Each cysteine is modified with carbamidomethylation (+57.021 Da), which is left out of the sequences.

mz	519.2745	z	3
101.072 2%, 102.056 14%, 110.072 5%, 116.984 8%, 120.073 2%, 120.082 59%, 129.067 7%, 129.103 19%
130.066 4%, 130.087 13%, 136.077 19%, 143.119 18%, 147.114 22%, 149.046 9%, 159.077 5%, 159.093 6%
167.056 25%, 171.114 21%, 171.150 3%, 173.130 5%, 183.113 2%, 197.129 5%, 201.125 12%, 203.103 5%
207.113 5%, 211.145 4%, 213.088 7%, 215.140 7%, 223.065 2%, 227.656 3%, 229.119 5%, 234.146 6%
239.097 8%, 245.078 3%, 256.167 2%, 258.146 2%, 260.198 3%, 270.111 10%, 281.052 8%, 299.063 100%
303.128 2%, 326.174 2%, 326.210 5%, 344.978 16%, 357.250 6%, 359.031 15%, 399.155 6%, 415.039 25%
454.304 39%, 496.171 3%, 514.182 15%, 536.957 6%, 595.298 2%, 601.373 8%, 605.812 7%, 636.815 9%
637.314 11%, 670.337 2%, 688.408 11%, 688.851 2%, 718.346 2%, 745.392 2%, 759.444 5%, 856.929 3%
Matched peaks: 147.114 y_1 +K | 260.198 y_2 +L | 357.250 y_3 +P | 454.304 y_4 +P | 227.656 y_4²⁺ | 601.373 y_5 +F | 688.408 y_6 +S | 759.444 y_7 +A | 636.815 y_12²⁺ | 171.114 b_2 +AV | 129.103 y_1-H2O | 130.087 y_1-NH3 | 143.119 a_2 | 270.111 internal-PGD | 399.155 internal-PGDE | 514.182 internal-PGDED | 102.056 immonium E | 120.082 immonium F | 637.314 y_12²⁺ 13C
Best match: AVIPGDEDASFPPLK (confident, 99%)
Chemical formula: C71H110N16O23 | Monoisotopic mass: 1554.7930 Da | Mass error: +5.6 ppm | Share of listed intensity explained: 43% | Cleavages seen: 9 of 14 | Protein's organism: Homo sapiens

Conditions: The sample was obtained from Homo sapiens. Sample details: material: colorectal tissue, microdissected cells (FFPE); clinical group: adenoma. The digestion used trypsin. Fragmentation used: HCD.